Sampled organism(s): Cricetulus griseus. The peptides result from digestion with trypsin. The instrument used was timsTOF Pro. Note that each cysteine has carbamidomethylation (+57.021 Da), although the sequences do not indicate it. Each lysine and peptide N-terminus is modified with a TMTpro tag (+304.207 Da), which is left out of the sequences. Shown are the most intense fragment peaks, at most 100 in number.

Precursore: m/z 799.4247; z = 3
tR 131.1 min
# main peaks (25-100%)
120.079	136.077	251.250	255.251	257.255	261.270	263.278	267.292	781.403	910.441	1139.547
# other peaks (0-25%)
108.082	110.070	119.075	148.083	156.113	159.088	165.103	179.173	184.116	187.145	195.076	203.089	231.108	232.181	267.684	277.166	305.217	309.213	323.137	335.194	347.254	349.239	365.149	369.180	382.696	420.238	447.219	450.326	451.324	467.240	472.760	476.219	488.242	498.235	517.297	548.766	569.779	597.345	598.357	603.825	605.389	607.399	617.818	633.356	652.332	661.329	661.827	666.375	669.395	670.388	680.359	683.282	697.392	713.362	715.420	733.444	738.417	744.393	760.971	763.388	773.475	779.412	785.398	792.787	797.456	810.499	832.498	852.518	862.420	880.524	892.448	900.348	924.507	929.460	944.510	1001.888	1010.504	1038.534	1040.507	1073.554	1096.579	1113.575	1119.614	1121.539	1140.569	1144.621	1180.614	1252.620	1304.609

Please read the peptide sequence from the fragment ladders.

Converting the precursor at m/z 799.4247 (3+) to neutral mass gives 2395.252 Da.

Here is the y series, read from the C-terminus and starting from water plus a proton (19.018):
y1 451.324: +432.306 = K(+304.21)
y2 598.357: +147.033 = M(+15.99)
y3 669.395: +71.038 = A
y4 797.456: +128.061 = Q
y5 944.510: +147.054 = F
y7 1144.621: +200.111 = a gap consistent with L/I + S, or T + V
Taking the last y ion from MH+ leaves 1251.64 = a stretch that the mass alone does not identify

Here is the b series, read from the N-terminus and starting from a proton (1.007):
b1 420.238: +419.231 = D with the terminal +304.21
b2 517.297: +97.059 = P
b3 680.359: +163.062 = Y
b4 781.403: +101.044 = T
b5 910.441: +129.038 = E
b7 1139.547: +229.106 = a gap consistent with Q + T
b8 1252.620: +113.073 = L/I

Partial sequence: DPYTE[gap 229.106]L[gap 200.111]FQAM[+15.9949]K. L is written for L/I.

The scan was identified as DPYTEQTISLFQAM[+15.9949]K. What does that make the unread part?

QT accounts for the 229.106 gap (calc. 229.106).
SL accounts for the 200.111 gap (calc. 200.116).
Peptide mass: 2395.259 Da (calculated).

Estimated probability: 0.99
Peaks accounted for:
ion	m/z
immonium Y	136.077
immonium F	120.079
b4	781.403
b5	910.441
b7	1139.547
b3	680.359
b7-H2O	1121.539
b4-H2O	763.388
y4	797.456
y1	451.324
y4-CH4SO	733.444
y3-CH4SO	605.389
y5	944.510
y3	669.395
b2	517.297
y3(2+)	335.194
b5-H2O	892.448
y2	598.357
b1	420.238
y7	1144.621
b8	1252.620
y5(2+)	472.760